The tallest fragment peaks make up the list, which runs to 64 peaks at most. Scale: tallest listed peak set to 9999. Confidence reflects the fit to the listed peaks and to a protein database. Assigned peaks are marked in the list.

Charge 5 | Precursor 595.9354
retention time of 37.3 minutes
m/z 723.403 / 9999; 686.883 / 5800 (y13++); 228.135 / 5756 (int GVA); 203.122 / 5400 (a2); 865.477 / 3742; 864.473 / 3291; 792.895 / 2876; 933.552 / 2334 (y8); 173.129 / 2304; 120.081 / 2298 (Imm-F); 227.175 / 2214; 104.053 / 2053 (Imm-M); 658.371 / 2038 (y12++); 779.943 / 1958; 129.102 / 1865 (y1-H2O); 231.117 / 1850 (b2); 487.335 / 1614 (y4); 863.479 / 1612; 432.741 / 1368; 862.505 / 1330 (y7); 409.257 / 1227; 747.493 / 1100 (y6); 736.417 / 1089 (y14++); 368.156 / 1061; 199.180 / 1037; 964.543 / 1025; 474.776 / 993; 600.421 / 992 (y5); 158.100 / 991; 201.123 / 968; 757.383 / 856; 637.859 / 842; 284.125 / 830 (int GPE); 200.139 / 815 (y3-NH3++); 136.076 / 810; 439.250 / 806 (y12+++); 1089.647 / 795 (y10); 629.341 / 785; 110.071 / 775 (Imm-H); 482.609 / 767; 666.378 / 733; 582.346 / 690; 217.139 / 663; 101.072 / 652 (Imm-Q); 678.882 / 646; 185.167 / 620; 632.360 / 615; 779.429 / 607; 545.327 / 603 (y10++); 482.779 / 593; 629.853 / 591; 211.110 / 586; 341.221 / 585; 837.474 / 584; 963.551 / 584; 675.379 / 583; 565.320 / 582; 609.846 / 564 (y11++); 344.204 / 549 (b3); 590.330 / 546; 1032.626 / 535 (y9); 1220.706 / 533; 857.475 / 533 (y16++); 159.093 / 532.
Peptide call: MVLMAGLHKAPLNQVGPEGVADFLAIRK - 0.99
Formula: C134H223N37O35S2 | Share of listed intensity explained: 45% | Bond coverage: 14 of 27 | Protein: Class II aldolase/adducin family protein (Amuc_1829, B2UN36) | Residues: 216-243 | Species: Akkermansia muciniphila | Measured neutral mass: 2974.641 Da | Stretches of unproven order: M1-V2, M4-L12, N13-Q14, A25-K28

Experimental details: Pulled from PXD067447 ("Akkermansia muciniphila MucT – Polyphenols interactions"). In terms of species, the sample is from Akkermansia muciniphila ATCC BAA-835. Experimental condition: strain: MucT (ATCC BAA-835); material: cells; medium: basal medium; treatment: vehicle control; time: 21 h. Enzyme: trypsin. Spectra were acquired by HCD fragmentation; the instrument was Orbitrap Exploris 480.